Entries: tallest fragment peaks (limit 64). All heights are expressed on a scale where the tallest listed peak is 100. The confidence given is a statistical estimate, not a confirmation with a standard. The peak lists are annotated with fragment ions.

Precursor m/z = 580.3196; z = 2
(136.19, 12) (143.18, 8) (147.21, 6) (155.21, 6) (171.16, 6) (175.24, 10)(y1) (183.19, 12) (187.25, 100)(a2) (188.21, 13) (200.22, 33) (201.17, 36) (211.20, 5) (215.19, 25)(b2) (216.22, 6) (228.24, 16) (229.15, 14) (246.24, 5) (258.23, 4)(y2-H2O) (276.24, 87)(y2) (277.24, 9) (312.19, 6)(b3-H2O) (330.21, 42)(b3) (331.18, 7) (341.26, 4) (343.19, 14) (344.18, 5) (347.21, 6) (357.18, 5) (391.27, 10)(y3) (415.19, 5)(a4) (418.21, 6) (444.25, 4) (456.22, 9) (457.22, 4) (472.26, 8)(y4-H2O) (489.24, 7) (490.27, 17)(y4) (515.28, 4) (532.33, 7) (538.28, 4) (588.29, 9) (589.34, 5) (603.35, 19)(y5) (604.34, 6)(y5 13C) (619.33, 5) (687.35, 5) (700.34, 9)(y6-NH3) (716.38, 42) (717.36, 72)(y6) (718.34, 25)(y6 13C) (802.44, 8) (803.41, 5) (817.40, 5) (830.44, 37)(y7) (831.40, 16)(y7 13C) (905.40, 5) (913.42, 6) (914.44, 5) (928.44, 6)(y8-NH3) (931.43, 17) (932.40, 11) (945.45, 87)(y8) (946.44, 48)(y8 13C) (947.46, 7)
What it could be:
1) TLDINLVDTR - 0.99
Mods: none
Chemical formula: C49H86N14O18
Monoisotopic mass: 1158.6245 Da
Error: +0.2 ppm
Share of listed intensity explained: 61%
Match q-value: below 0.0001
Source protein: IMP dehydrogenase (Tery_3304, Q10ZB4)
Protein positions: 28-37
Organism: Trichodesmium erythraeum
Order not shown by the fragments: T1-L2

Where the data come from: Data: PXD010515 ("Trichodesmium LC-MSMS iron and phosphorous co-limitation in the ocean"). Species: Trichodesmium erythraeum IMS101. Digest: trypsin. MS/MS acquired on Orbitrap Fusion. Fragments were measured at unit resolution, so match them within 0.5 m/z.